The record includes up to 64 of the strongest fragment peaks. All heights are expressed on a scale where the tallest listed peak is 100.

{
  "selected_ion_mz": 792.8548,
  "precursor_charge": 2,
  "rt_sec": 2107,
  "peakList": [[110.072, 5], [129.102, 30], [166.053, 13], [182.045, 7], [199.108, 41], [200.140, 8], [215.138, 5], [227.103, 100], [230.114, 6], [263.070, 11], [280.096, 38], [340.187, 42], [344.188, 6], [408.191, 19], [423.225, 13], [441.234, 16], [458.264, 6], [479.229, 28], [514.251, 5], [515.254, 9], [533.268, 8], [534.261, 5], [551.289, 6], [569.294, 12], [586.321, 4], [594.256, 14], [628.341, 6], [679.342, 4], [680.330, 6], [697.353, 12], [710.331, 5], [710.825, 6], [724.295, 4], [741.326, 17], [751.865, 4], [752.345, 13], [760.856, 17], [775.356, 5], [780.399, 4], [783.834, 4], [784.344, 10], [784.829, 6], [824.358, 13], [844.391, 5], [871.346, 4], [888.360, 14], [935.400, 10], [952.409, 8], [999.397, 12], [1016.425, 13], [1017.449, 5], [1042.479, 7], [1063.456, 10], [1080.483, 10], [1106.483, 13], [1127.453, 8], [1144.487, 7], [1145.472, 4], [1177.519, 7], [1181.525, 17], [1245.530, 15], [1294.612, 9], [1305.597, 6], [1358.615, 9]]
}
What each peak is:
166.053 y_1
280.096 y_2
408.191 y_3
888.360 y_7
1016.425 y_8
1144.487 y_9
1245.530 y_10
1358.615 y_11
227.103 b_2
340.187 b_3
441.234 b_4
569.294 b_5
697.353 b_6
1177.519 b_10
710.331 b_12(2+)
263.070 y_2-17
824.358 y_7-64
999.397 y_8-17
1080.483 y_9-64
1127.453 y_9-17
1181.525 y_10-64
1294.612 y_11-64
423.225 b_4-18
551.289 b_5-18
679.342 b_6-18
680.330 b_6-17
199.108 a_2
760.856 precursor-64(2+)
784.344 precursor-17(2+)
215.138 int. LT
230.114 int. TQ
Rank 1: PELTQQMFDSKNM[Oxidation]
Conf.: 80%
Lower-ranked matches: PELTQQM[Oxidation]FDSKNM, probability 15%
Neutral mass: 1583.695 Da

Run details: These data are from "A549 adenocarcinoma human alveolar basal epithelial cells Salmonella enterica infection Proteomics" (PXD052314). The study's record names Escherichia coli and Homo sapiens. Sample conditions: strain: A549; material: cells. Digestion enzyme: none used. Note that the data were acquired on Orbitrap Exploris 480 with HCD fragmentation.